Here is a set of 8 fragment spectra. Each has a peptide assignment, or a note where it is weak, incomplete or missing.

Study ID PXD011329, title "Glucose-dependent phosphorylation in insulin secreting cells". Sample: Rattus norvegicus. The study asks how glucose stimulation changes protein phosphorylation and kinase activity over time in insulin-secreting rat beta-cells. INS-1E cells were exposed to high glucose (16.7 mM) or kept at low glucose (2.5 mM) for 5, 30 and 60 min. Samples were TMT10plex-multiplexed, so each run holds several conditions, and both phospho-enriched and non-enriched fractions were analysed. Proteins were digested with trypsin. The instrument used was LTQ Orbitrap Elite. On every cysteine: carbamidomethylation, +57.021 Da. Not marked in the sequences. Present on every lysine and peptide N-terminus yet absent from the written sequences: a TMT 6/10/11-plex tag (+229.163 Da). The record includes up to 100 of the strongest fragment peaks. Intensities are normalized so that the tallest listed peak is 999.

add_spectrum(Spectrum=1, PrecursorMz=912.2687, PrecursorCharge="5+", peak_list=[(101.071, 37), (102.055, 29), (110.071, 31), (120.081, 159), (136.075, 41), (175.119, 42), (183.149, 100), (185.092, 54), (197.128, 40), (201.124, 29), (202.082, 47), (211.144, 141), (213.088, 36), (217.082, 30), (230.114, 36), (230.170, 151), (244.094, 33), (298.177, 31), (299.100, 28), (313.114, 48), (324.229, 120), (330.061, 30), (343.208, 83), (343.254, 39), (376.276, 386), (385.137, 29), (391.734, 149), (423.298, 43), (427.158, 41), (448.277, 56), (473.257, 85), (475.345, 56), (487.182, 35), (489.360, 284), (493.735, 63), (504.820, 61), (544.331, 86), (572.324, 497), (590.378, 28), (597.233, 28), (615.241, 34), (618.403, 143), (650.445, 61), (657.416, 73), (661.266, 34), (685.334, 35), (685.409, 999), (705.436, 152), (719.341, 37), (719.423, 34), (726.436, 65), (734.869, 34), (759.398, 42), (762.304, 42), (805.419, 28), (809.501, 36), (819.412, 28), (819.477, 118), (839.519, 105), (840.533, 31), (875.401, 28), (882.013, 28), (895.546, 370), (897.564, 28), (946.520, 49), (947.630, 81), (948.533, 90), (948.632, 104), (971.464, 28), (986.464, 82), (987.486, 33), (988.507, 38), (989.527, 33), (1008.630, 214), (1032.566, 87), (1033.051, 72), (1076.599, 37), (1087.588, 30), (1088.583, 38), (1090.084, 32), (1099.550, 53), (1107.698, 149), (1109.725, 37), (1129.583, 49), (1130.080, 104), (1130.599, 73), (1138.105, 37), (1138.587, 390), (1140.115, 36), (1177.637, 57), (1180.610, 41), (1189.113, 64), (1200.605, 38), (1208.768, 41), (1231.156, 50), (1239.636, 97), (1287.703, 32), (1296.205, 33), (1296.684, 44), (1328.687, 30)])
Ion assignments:
y1	376.276
y2	489.360
y3	618.403
y4	705.436
y5	819.477
y8	1177.637
y12^2+	946.520
y16^2+	1138.587
y16^3+	759.398
y17^2+	1189.113
y18^2+	1239.636
b2	473.257
b3	572.324
b4	685.409
b6	895.546
b7	1008.630
b8	1107.698
y16-H2O^2+	1129.583
y16-NH3^2+	1130.080
a3	544.331
a4	657.416
internal-IP-CO	183.149
internal-PD-CO	185.092
internal-VT	201.124
internal-NS	202.082
internal-IP	211.144
internal-PD	213.088
internal-SE	217.082
internal-TQ	230.114
internal-DQ	244.094
internal-IPL	324.229
internal-PDGD	385.137
internal-VIPL	423.298
imm Q	101.071
imm E	102.055
imm F	120.081
cleaved tag	230.170
ID: ENVIPLLVTS[Phospho]NSDQFLTTPDGDEKDITQENSELK
How sure: 40%
Other candidates: ENVIPLLVTSNS[Phospho]DQFLTTPDGDEKDITQENSELK - 35%; ENVIPLLVT[Phospho]SNSDQFLTTPDGDEKDITQENSELK - 15%

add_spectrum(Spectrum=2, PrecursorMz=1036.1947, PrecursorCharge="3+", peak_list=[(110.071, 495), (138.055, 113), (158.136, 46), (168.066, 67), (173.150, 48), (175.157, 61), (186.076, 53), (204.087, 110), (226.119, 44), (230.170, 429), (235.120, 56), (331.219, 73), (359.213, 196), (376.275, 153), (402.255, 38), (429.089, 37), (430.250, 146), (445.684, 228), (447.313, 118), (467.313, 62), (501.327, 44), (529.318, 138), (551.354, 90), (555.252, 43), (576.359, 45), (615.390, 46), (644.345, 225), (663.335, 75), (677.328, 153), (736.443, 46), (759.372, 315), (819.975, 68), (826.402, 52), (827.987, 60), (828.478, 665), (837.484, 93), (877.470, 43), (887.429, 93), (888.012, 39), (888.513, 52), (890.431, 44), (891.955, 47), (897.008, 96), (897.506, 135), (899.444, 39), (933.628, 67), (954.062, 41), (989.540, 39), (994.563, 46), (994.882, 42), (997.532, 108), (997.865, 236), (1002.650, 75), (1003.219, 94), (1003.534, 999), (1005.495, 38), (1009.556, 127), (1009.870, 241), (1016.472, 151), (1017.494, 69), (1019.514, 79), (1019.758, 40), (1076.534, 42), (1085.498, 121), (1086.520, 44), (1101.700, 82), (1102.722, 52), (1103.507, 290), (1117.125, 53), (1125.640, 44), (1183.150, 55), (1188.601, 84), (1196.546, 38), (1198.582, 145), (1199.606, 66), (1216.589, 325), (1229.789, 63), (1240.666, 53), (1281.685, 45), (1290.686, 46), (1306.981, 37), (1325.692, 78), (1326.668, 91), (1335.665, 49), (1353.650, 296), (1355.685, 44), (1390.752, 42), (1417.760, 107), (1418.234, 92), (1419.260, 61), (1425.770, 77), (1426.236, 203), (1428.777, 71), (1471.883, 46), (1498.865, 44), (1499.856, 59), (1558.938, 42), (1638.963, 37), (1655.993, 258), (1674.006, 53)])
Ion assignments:
y1	376.275
y2	447.313
y3	576.359
y4^2+	467.313
y11^2+	877.470
b1	359.213
b2	430.250
b3	529.318
b4	644.345
b5	759.372
b6	887.429
b7	1016.472
b8	1103.507
b9	1216.589
b10	1353.650
b10^2+	677.328
y6-H3PO4	1101.700
y6-H3PO4^2+	551.354
y7-H3PO4^2+	615.390
y11-H3PO4^2+	828.478
y12-H3PO4^2+	897.008
y20-H3PO4^2+	1325.692
b8-H2O	1085.498
b9-H2O	1198.582
a1	331.219
a2	402.255
a3	501.327
a9	1188.601
precursor-H3PO4^3+	1003.534
internal-HP	235.120
internal-PSNQQ	555.252
imm H	110.071
cleaved tag	230.170
y12-H3PO4^2+ isotope	897.506
ID: EAVDDQESLHPSNQQVS[Phospho]KEAK
How sure: 99%
Mods: phosphorylation on S17
Chemical formula: C120[13C]12H216N32[15N]3O48P
Calculated mass: 3105.5588 Da
Cleavages seen: 14 of 20

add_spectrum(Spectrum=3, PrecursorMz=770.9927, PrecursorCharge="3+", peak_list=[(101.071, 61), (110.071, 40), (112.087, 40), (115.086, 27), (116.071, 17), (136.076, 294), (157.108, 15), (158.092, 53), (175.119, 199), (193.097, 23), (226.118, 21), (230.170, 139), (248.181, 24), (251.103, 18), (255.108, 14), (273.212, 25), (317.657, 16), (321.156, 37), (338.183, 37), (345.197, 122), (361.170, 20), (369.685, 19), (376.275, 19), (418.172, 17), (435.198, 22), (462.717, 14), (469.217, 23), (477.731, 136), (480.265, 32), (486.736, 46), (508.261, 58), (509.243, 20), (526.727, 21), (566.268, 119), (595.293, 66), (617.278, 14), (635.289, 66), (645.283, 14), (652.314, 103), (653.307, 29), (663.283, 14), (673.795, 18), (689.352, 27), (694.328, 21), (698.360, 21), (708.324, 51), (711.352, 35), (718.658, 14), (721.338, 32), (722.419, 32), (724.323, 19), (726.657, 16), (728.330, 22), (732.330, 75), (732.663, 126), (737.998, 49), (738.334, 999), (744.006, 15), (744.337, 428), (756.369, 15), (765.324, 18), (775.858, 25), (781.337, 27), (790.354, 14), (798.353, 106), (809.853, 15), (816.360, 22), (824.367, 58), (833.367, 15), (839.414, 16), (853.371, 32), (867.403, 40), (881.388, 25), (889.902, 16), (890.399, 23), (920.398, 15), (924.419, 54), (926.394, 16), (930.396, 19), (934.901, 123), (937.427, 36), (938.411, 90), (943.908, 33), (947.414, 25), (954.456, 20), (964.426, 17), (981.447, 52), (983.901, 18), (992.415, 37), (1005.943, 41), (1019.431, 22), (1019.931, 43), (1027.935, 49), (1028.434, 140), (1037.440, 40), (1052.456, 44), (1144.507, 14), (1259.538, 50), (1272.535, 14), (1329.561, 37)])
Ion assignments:
y1	175.119
y2	338.183
y4	509.243
y5	566.268
b1	345.197
b2	508.261
b3	595.293
b4	652.314
b6	867.403
b7	924.419
b8	981.447
b9	1144.507
b10	1259.538
b11^2+	708.324
y1-H2O	157.108
y1-NH3	158.092
y2-NH3	321.156
y3-NH3	435.198
y6-H3PO4	635.289
y7-H3PO4	798.353
y8-H3PO4	954.456
y8-H3PO4^2+	477.731
y11-H3PO4^2+	645.283
y12-H3PO4^2+	673.795
y15-H3PO4^2+	809.853
y16-H3PO4^2+	853.371
y17-H3PO4^2+	934.901
b5-H2O	721.338
b8-NH3	964.426
b12-NH3^2+	781.337
b13-H3PO4^2+	824.367
b15-H3PO4^2+	881.388
b16-H3PO4^2+	938.411
b17-H3PO4^2+	1019.931
a2	480.265
a6	839.414
precursor-H3PO4^3+	738.334
internal-YS	251.103
imm Q	101.071
imm R-NH3	112.087
imm Y	136.076
cleaved tag	230.170
ID: DYSGSQGGYDRYS[Phospho]GGNYR
How sure: 99%
Mods: phosphorylation on S13
Chemical formula: C92[13C]4H137N27[15N]O37P
Calculated mass: 2309.9542 Da
Cleavages seen: 14 of 17

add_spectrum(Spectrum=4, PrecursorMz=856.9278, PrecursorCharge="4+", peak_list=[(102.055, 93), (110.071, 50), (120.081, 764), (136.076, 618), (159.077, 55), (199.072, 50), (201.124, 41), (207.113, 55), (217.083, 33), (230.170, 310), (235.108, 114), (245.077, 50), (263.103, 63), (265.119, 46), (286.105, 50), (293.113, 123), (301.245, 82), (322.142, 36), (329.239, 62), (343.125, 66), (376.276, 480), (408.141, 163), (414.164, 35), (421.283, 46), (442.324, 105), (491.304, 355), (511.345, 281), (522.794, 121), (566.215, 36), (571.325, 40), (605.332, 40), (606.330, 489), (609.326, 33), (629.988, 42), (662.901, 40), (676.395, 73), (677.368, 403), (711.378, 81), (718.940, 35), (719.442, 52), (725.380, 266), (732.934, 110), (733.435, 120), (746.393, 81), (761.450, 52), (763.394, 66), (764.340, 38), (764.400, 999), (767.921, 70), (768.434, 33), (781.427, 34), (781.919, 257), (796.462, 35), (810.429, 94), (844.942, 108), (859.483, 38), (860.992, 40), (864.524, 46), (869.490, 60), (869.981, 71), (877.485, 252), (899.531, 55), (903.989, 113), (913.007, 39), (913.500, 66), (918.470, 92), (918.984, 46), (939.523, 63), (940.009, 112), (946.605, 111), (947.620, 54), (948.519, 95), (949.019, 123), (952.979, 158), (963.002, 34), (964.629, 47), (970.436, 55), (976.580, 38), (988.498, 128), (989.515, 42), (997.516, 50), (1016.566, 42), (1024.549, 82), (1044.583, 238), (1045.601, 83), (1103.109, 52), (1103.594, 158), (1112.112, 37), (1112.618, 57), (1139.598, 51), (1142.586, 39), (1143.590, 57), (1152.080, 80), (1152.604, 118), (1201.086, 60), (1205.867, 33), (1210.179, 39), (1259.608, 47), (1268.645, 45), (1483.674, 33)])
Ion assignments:
y1	376.276
y2	491.304
y3	606.330
y4	677.368
y5	764.400
y6	877.485
y7	1024.549
b1	329.239
b2	442.324
b3	609.326
b10^2+	725.380
b11^2+	781.919
b12^2+	810.429
b14^2+	918.470
y5-H2O	746.393
y24-NH3^2+	1483.674
b3-H3PO4	511.345
b7-H3PO4	1044.583
b7-H3PO4^2+	522.794
b8-H3PO4^2+	571.325
b10-H3PO4^2+	676.395
b11-H3PO4^2+	732.934
b12-H3PO4^2+	761.450
b13-H2O^2+	844.942
b15-H2O^2+	952.979
b16-H3PO4^2+	948.519
b16-H2O^2+	988.498
b19-H3PO4^2+	1152.080
a1	301.245
internal-SA	159.077
internal-SE-H2O	199.072
internal-LS	201.124
internal-AY-CO	207.113
internal-SE	217.083
internal-AY	235.108
internal-ED	245.077
internal-DF	263.103
internal-YE-CO	265.119
internal-YE	293.113
internal-SAY	322.142
internal-YED	408.141
internal-PPLI	421.283
imm E	102.055
imm F	120.081
imm Y	136.076
cleaved tag	230.170
b11-H3PO4^2+ isotope	733.435
b16-H3PO4^2+ isotope	949.019
ID: VLS[Phospho]PLRS[Phospho]PPLIGSESAYEDFLSADDK
How sure: 99%
Mods: phosphorylation on S3 and phosphorylation on S7
Chemical formula: C141[13C]8H238N32[15N]2O53P2
Calculated mass: 3423.6658 Da
Cleavages seen: 14 of 25

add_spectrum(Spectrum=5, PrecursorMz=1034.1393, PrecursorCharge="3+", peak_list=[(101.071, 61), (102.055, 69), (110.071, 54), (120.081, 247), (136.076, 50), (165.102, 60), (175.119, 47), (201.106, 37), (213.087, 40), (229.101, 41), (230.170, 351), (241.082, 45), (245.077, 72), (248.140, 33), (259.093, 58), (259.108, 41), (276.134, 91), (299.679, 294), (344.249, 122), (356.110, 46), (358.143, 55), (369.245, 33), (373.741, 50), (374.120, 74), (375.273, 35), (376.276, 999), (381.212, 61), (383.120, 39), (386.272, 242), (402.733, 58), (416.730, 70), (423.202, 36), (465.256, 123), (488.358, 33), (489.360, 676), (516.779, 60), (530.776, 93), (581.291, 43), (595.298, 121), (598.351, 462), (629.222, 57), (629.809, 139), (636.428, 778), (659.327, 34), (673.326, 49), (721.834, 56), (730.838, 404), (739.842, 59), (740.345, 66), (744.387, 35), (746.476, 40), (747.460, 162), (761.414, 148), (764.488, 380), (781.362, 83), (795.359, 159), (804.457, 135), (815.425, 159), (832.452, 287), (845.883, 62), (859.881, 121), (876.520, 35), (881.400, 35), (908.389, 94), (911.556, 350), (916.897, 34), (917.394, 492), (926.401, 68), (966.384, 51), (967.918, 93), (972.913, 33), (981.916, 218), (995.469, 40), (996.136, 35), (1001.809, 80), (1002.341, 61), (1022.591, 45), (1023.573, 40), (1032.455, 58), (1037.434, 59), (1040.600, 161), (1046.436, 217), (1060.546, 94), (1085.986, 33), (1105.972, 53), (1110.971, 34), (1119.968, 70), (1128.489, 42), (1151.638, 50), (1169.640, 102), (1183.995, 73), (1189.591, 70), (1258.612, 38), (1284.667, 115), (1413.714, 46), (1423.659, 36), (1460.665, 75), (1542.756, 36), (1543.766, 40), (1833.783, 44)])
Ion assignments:
y1	376.276
y2	489.360
y3	636.428
y4	764.488
y5	911.556
y6	1040.600
y7	1169.640
y8	1284.667
y9	1413.714
y10	1542.756
b1	386.272
b3	598.351
b3^2+	299.679
b4	761.414
b4^2+	381.212
b5	832.452
b5^2+	416.730
b6^2+	465.256
b7	1060.546
b7^2+	530.776
b8	1189.591
b8^2+	595.298
b14^2+	966.384
y4-H2O	746.476
y4-NH3	747.460
y6-H2O	1022.591
y6-NH3	1023.573
y7-H2O	1151.638
y16-H3PO4^2+	1085.986
b4-NH3	744.387
b5-NH3	815.425
b9-H3PO4	1258.612
b9-H3PO4^2+	629.809
b10-H3PO4^2+	673.326
b11-H3PO4	1460.665
b11-H3PO4^2+	730.838
b12-H3PO4^2+	795.359
b13-H3PO4^2+	859.881
b14-H3PO4	1833.783
b14-H3PO4^2+	917.394
b15-H3PO4^2+	981.916
b16-H3PO4^2+	1046.436
b17-H3PO4^2+	1119.968
b18-H3PO4^2+	1183.995
a5	804.457
internal-PM-CO	201.106
internal-PD	213.087
internal-PM	229.101
internal-EE-H2O	241.082
internal-DE	245.077
internal-FQ-CO	248.140
internal-EE	259.093
internal-FQ	276.134
internal-DEE-H2O	356.110
internal-PME	358.143
internal-DEE	374.120
internal-FQF	423.202
imm Q	101.071
imm E	102.055
imm F	120.081
imm Y	136.076
cleaved tag	230.170
y10 isotope	1543.766
ID: RPDYAPMES[Phospho]SDEEDEEFQFIK
How sure: 95%
Mods: phosphorylation on S9
Chemical formula: C127[13C]8H201N28[15N]2O49PS
Calculated mass: 3099.3826 Da
Cleavages seen: 17 of 20

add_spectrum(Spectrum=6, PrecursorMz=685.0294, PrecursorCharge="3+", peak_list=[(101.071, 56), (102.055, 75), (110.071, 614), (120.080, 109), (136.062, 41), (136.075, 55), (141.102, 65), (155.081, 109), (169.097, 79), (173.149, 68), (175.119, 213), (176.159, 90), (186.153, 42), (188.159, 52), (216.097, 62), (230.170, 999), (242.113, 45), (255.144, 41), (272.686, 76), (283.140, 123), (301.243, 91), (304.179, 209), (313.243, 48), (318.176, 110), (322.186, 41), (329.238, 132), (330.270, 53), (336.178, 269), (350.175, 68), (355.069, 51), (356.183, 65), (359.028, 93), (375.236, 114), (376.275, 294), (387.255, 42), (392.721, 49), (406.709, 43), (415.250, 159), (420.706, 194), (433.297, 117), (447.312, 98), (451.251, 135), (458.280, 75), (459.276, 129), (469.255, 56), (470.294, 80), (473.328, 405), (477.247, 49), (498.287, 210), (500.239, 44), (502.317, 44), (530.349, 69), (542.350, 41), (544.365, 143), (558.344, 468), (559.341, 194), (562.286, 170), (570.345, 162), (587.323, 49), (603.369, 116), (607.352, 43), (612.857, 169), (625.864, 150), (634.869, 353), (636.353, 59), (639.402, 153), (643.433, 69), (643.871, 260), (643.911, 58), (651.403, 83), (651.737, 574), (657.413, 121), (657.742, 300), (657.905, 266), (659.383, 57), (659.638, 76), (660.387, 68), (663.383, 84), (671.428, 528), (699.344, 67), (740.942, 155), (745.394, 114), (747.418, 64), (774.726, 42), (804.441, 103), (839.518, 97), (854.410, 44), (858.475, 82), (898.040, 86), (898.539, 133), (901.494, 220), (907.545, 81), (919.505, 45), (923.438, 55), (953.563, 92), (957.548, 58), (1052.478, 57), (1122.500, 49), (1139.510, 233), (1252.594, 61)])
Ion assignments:
y1	376.275
y2	433.297
y8^2+	500.239
b3	459.276
b4	558.344
b5	671.428
b7	839.518
b8	953.563
y3-H3PO4	502.317
y4-H3PO4	559.341
y5-H3PO4	660.387
y6-H3PO4	747.418
y7-H3PO4	804.441
y8-H3PO4	901.494
y8-H3PO4^2+	451.251
a4	530.349
a5	643.433
cleaved tag	230.170
ID: GATVLPANTPGSTGS[Phospho]GK
How sure: 95%
Mods: phosphorylation on S15
Chemical formula: C79[13C]8H148N21[15N]2O31P
Calculated mass: 2052.0658 Da
Cleavages seen: 8 of 16

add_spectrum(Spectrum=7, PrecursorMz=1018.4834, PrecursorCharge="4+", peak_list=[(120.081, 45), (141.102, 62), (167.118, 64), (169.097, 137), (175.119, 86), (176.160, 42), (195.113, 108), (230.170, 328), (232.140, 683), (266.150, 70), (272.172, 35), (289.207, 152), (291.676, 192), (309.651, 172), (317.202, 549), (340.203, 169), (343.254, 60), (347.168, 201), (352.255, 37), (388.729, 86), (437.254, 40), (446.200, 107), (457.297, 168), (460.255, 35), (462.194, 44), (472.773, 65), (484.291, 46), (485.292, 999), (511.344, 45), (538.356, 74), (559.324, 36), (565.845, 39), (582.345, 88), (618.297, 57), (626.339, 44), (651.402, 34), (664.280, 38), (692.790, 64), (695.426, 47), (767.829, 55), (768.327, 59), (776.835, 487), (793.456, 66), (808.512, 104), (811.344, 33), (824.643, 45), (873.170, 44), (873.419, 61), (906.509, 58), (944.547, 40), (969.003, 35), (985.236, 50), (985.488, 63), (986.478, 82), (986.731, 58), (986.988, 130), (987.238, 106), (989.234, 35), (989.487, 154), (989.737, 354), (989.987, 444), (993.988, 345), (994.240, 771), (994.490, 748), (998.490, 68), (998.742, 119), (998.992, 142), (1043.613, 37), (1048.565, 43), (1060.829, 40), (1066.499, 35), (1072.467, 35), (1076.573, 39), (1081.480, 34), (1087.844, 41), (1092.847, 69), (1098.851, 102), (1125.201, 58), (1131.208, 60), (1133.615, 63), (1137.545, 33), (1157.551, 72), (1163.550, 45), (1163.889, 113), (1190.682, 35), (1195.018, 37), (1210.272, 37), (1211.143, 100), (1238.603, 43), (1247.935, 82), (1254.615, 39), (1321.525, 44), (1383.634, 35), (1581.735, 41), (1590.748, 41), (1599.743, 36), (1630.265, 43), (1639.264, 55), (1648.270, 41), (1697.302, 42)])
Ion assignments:
y1	175.119
y2	232.140
y3	347.168
y4	462.194
y5	618.297
y5^2+	309.651
y8^2+	446.200
y12^2+	664.280
y13^2+	692.790
y15^2+	776.835
b1	317.202
b3	485.292
b4	582.345
b8	944.547
b9	1043.613
b10	1190.682
b14^2+	793.456
b16^2+	906.509
b20^2+	1076.573
y15-H2O^2+	767.829
y15-NH3^2+	768.327
y16-H3PO4^2+	811.344
y22-H3PO4^2+	1081.480
b23-H3PO4^2+	1211.143
a1	289.207
a3	457.297
precursor-H3PO4^4+	993.988
internal-PA-CO	141.102
internal-PP-CO	167.118
internal-PA	169.097
internal-PP	195.113
internal-PAP	266.150
internal-PAPPP	460.255
internal-PPPPAV	559.324
imm F	120.081
cleaved tag	230.170
precursor-H3PO4^4+ isotope	994.240
precursor-H3PO4^4+ 2nd isotope	994.490
ID: SPAPPPPAVFPAARPEPGEGLSS[Phospho]PAGGSYETGDRDDGR
How sure: 98%
Mods: phosphorylation on S23
Chemical formula: C170[13C]4H266N48[15N]O62P
Calculated mass: 4069.9010 Da
Cleavages seen: 18 of 37

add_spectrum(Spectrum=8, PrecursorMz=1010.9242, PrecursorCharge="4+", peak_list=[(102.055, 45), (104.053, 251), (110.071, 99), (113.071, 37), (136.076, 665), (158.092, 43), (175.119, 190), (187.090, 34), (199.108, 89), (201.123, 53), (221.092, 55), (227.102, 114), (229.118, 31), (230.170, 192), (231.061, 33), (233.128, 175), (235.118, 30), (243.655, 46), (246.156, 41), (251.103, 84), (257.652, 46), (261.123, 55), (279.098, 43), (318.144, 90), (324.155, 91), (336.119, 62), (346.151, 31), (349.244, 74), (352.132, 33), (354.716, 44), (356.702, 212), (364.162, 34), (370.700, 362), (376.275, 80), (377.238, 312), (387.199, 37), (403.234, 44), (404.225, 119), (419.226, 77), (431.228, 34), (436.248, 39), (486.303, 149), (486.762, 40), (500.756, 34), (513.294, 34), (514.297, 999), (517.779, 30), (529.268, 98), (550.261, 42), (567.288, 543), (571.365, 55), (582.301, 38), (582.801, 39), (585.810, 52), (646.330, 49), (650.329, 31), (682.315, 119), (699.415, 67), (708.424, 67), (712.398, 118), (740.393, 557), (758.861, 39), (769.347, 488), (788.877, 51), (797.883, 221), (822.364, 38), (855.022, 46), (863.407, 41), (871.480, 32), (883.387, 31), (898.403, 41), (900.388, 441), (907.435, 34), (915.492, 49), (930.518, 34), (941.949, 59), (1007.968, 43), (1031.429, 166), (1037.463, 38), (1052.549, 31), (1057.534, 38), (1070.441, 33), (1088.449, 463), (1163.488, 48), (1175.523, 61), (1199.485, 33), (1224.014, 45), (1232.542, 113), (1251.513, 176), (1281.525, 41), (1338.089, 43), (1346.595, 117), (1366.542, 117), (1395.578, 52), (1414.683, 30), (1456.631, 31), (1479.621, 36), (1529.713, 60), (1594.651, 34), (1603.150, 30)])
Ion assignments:
y1	175.119
y2	246.156
y4	404.225
y5	567.288
y6	682.315
y7	769.347
y8	900.388
y9	1031.429
y10	1088.449
y11	1251.513
y12	1366.542
y13	1479.621
y14	1594.651
b1	377.238
b2	514.297
b2^2+	257.652
b4	740.393
b4^2+	370.700
b5^2+	419.226
b6^2+	500.756
b7	1057.534
b7^2+	529.268
b8^2+	585.810
b9^2+	650.329
b10	1414.683
b11	1529.713
b13^2+	907.435
b18^2+	1224.014
b19^2+	1281.525
b21^2+	1395.578
y1-NH3	158.092
y4-NH3	387.199
y5-NH3	550.261
y10-H2O	1070.441
b14-H3PO4^2+	941.949
b19-H3PO4^2+	1232.542
b21-H3PO4^2+	1346.595
b23-H3PO4^2+	1456.631
a1	349.244
a2	486.303
a4	712.398
internal-PE-CO	199.108
internal-DL-CO	201.123
internal-YG	221.092
internal-PE	227.102
internal-DL	229.118
internal-DD	231.061
internal-PY-CO	233.128
internal-HP	235.118
internal-YD-CO	251.103
internal-PY	261.123
internal-YD	279.098
internal-PYG	318.144
internal-PEP	324.155
internal-GYD	336.119
internal-HPE-H2O	346.151
internal-MGY	352.132
internal-HPE	364.162
internal-PYGL	431.228
imm E	102.055
imm M	104.053
imm H	110.071
imm Y	136.076
cleaved tag	230.170
ID: FHPEPYGLEDDQRS[Phospho]MGYDDLDYGMMSDYGTAR
How sure: 99%
Mods: phosphorylation on S14
Chemical formula: C168[13C]4H248N42[15N]O62PS3
Calculated mass: 4039.6579 Da
Cleavages seen: 24 of 31